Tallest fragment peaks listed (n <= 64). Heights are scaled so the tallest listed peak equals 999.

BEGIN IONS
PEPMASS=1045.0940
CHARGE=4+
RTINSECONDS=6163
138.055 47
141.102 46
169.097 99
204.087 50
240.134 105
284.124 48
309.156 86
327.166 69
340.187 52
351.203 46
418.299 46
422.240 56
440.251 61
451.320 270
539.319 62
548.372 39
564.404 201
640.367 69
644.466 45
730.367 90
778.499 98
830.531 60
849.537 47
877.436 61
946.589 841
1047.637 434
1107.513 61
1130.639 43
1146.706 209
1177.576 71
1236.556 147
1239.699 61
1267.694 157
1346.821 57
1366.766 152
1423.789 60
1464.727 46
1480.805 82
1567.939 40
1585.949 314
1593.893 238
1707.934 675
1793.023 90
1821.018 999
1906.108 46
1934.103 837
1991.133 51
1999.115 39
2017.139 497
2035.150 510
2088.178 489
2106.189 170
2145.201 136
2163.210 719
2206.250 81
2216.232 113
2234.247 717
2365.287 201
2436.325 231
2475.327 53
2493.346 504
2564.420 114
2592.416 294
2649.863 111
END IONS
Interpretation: [TMTpro]-LLLADENGHVGGINLLTAGAMAGVPAASLVTPADVIK[TMTpro] (99%)
Mods: a TMTpro tag on the N-terminus and a TMTpro tag on K37; Chemical formula: C174[13C]14H316N44[15N]4O55S; Theoretical neutral mass: 4176.3477 Da; Precursor error: -0.2 ppm; Share of listed intensity explained: 91%; Cleavages seen: 28 of 36; From protein: Electrogenic aspartate/glutamate antiporter SLC25A12, mitochondrial (Slc25a12, F1LX07); Taxon: Rattus norvegicus; Precursor neutral mass: 4176.347 Da; Residues the ladder does not order: A4-D5, E6-G8, P25-A27, S28-L29, D34-V35
Annotation: b15 1821.02, y6 946.59, b16 1934.10, b19 2163.21, b20 2234.25, b14 1707.93, b17 2035.15, b23 2493.35, b17-H2O 2017.14, b18-H2O 2088.18, y7 1047.64, y13 1585.95, b24 2592.42, y1 451.32, b13 1593.89, b22 2436.33, y8 1146.71, y2 564.40, b21 2365.29, b18 2106.19, b9 1267.69, b10 1366.77, b19-H2O 2145.20, a24 2564.42, b20-H2O 2216.23, internal PAA 240.13, internal PA 169.10, y4 778.50, a15 1793.02, b12 1480.81, a20 2206.25, internal PAAS 327.17, internal PAASLV 539.32, internal PAASL 440.25, a9 1239.70, b5 830.53, b11 1423.79, y10 1346.82, b23-H2O 2475.33, internal PAD 284.12, y5 849.54, b1 418.30, a16 1906.11, internal PA-CO 141.10, b3 644.47, b8 1130.64, y13-H2O 1567.94

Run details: Species sampled: Rattus norvegicus. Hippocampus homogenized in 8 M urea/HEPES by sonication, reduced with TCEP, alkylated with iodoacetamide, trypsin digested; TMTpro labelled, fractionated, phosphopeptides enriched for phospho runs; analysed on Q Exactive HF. Sample details: material: hippocampus; time: young adult (8 weeks old at start); tmt mix: ethanol gavage and water gavage rats; fraction: 16. Proteolysis: trypsin. Instrument = Q Exactive HF.